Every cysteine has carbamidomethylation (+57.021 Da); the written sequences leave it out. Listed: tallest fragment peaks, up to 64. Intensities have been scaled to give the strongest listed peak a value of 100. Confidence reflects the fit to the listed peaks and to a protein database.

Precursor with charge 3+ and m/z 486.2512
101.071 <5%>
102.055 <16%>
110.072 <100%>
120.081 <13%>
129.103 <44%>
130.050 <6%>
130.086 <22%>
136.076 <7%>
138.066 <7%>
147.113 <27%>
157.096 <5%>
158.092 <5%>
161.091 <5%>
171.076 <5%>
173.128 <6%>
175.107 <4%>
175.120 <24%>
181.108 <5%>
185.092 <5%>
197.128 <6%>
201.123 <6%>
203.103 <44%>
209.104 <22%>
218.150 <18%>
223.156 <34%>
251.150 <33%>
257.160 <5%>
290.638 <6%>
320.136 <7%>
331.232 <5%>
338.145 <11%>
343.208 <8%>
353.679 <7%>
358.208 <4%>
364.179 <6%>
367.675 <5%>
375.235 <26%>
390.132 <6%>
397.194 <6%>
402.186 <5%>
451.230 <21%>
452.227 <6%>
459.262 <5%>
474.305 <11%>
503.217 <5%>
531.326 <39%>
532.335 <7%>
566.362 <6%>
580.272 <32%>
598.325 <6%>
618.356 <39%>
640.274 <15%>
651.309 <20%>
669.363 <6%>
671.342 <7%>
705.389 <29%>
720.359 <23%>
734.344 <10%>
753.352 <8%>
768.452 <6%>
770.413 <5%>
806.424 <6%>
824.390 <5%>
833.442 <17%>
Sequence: HAELEATSSGVTVR
Confidence in the match: very strong
Error: +0.0 ppm; Share of listed intensity explained: 55%; Protein: FHA domain/tetratricopeptide repeat protein (MXAN_3108, Q1D7R2); Protein positions: 215-228; Taxon: Myxococcus xanthus; Neutral mass: 1455.732 Da; Residues the ladder does not order: H1-A2, T12-V13
Peak assignments: {"y1+": 175.12, "y3+": 375.24, "y4+": 474.31, "y5+": 531.33, "y6+": 618.36, "y7+": 705.39, "b2+": 209.10, "b3+": 338.15, "b4+": 451.23, "b5+": 580.27, "b5++": 290.64, "b6+": 651.31, "y1-NH3+": 158.09, "y2-NH3+": 257.16, "y3-NH3+": 358.21, "b3-H2O+": 320.14, "b7-H2O+": 734.34, "b7-H2O++": 367.68, "a2+": 181.11, "GV-CO internal": 129.10, "GV internal": 157.10, "VT-CO internal": 173.13, "VT internal": 201.12, "imm. E": 102.06, "imm. H": 110.07}
Probable co-eluting peptide: HLMEELAK (2+, m/z 485.75): y1+ 147.11, y2+ 218.15, b2+ 251.15, y3+ 331.23, b5+ 640.27, y6+ 720.36, y7+ 833.44

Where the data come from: The biological material was derived from Myxococcus xanthus DK 1622. Proteins were digested with trypsin. Instrument: Q Exactive.